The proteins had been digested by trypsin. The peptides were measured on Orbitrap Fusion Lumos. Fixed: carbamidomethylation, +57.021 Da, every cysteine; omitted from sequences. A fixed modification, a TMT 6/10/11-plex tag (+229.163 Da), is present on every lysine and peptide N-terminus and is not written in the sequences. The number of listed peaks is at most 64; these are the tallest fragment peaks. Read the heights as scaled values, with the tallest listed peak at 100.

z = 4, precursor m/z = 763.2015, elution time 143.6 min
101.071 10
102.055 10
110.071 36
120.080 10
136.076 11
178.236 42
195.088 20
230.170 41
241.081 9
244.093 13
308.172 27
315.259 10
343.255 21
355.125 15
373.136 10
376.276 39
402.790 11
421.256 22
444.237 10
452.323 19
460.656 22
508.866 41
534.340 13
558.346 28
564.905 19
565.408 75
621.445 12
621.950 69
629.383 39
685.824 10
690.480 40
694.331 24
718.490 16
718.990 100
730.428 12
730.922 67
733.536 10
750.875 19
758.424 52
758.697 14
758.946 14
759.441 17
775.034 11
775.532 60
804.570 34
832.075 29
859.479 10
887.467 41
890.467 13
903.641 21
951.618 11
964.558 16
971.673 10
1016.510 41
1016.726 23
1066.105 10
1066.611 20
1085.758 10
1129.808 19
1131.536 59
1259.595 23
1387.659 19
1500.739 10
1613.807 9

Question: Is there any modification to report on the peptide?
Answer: None to report.

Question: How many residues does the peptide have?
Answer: 21 residues.

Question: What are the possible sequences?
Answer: ISQAEEEDQQLLGHLLLVAKK, confident, 99%

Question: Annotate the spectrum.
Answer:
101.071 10 immonium Q
102.055 10 immonium E
110.071 36 immonium H
120.080 10 ?
136.076 11 ?
178.236 42 ?
195.088 20 internal GH
230.170 41 intact tag
241.081 9 ?
244.093 13 internal DQ
308.172 27 internal LGH
315.259 10 a1+
343.255 21 b1+
355.125 15 internal EDQ-H2O
373.136 10 internal EDQ
376.276 39 y1+
402.790 11 y3++
421.256 22 internal LLGH
444.237 10 ?
452.323 19 y4++
460.656 22 y8+++
508.866 41 y5++
534.340 13 ?
558.346 28 b3+
564.905 19 ?
565.408 75 y6++
621.445 12 ?
621.950 69 y7++
629.383 39 b4+
685.824 10 ?
690.480 40 y8++
694.331 24 ?
718.490 16 ?
718.990 100 y9++
730.428 12 a5+
730.922 67 ?
733.536 10 y2+
750.875 19 ?
758.424 52 b5+
758.697 14 parent-H2O++++
758.946 14 parent-NH3++++
759.441 17 ?
775.034 11 ?
775.532 60 y10++
804.570 34 y3+
832.075 29 y11++
859.479 10 a6+
887.467 41 b6+
890.467 13 ?
903.641 21 y4+
951.618 11 y13-NH3++
964.558 16 ?
971.673 10 ?
1016.510 41 b7+
1016.726 23 y5+
1066.105 10 ?
1066.611 20 ?
1085.758 10 ?
1129.808 19 y6+
1131.536 59 b8+
1259.595 23 b9+
1387.659 19 b10+
1500.739 10 b11+
1613.807 9 ?